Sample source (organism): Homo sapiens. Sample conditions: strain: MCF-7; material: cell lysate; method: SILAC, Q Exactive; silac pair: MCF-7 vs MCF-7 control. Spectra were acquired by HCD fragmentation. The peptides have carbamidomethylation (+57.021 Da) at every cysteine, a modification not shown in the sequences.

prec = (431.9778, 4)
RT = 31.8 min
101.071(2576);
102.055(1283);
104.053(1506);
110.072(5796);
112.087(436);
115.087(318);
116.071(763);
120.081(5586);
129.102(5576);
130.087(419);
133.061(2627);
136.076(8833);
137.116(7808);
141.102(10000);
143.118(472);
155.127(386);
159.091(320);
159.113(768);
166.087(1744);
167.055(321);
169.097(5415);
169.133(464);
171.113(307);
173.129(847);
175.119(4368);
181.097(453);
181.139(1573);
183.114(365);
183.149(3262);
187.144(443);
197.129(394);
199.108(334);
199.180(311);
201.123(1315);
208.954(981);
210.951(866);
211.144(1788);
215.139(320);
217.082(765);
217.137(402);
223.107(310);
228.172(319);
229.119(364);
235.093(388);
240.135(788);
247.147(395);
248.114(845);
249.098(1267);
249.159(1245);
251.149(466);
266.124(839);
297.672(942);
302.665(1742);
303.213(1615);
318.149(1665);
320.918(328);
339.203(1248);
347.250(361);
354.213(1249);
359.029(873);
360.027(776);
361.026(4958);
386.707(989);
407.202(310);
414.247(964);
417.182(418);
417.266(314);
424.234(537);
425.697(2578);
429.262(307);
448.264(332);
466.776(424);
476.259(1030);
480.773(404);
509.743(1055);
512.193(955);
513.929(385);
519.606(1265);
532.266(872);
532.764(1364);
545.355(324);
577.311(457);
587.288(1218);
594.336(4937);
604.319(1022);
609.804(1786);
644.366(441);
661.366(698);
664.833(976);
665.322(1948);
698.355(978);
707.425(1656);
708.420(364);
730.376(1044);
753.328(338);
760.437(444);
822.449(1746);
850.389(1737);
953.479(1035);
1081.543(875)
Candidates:
- PAPLQHQMDIYQKR (prob. 99%)
Formula: C76H121N23O21S; Theoretical neutral mass: 1723.8828 Da; Mass error: -0.4 ppm; Cleavages seen: 10 of 13; Species: Homo sapiens; Order not fixed by the main ion series: P1-A2, L4-Q5, Y11-Q12
Marked peaks: 175.12 [y1 +R] | 303.21 [y2 +K] | 594.34 [y4 +YQ] | 297.67 [y4++] | 707.43 [y5 +I] | 354.21 [y5++] | 822.45 [y6 +D] | 953.48 [y7 +M] | 1081.54 [y8 +Q] | 609.80 [y9++ +H] | 730.38 [y11++ +LQ] | 519.61 [y12+++ +P] | 169.10 [b2 +PA] | 386.71 [b7++] | 509.74 [b9++ +MD] | 414.25 [y3-NH3] | 577.31 [y4-NH3] | 532.27 [y8-H2O++] | 532.76 [y8-NH3++] | 664.83 [y10-H2O++] | 665.32 [y10-NH3++] | 141.10 [a2] | 183.15 [internal PL-CO] | 201.12 [internal DI-CO] | 211.14 [internal PL] | 229.12 [internal DI] | 266.12 [internal QH] | 339.20 [internal PLQ] | 476.26 [internal PLQH] | 512.19 [internal HQMD] | 604.32 [internal PLQHQ] | 101.07 [imm Q] | 104.05 [imm M] | 110.07 [imm H] | 112.09 [imm R-NH3] | 136.08 [imm Y]